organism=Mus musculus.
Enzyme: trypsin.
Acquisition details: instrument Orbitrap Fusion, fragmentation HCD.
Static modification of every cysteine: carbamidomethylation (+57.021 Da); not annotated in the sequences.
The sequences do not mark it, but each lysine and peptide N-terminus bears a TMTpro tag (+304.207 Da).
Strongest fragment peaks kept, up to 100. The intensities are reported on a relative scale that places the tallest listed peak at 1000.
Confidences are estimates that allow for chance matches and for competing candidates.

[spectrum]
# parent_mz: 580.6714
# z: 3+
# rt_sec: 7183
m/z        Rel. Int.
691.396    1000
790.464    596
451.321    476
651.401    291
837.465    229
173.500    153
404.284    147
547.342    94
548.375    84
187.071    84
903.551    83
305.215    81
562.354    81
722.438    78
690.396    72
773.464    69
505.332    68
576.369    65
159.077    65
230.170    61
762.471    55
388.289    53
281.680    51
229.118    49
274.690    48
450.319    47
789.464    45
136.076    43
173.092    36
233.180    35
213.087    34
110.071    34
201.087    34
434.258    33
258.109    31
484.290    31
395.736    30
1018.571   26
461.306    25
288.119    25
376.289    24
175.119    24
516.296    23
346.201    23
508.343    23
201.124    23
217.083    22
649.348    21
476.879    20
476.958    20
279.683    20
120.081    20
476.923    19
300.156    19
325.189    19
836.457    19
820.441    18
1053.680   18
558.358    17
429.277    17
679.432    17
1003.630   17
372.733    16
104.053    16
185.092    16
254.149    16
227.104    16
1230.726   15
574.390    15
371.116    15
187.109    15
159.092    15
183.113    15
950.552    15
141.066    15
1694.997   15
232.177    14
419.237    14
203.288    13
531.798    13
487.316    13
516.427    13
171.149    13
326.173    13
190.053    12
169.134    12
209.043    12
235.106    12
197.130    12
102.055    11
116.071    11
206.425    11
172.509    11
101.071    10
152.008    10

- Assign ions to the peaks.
  691.396 b4, 790.464 b5, 451.321 y1, 651.401 y3, 837.465 y5, 404.284 b1, 548.375 a3, 187.071 int. AD, 903.551 b6, 305.215 tag ion, 562.354 y2-H2O, 722.438 y4, 505.332 b2, 576.369 b3, 159.077 int. AD-CO, 762.471 a5, 281.680 y2-H2O²⁺, 229.118 int. IN[+0.9840], 173.092 int. TA, 201.087 int. AE, 258.109 int. N[+0.9840]AA, 1018.571 b7, 288.119 int. TAD, 376.289 a1, 201.124 int. IN[+0.9840]-CO, 300.156 int. IN[+0.9840]A, 820.441 y5-NH3, 558.358 b3-H2O, 950.552 y6, 419.237 y5²⁺, 487.316 b2-H2O, 102.055 Imm-E

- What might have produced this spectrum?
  {"VTADVIN[+0.9840]AAEK": "very high, 99%"}

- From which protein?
  D-3-phosphoglycerate dehydrogenase (Phgdh, Q61753), residues 59 to 69.

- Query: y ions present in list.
  y1, y3, y4, y5 and y6.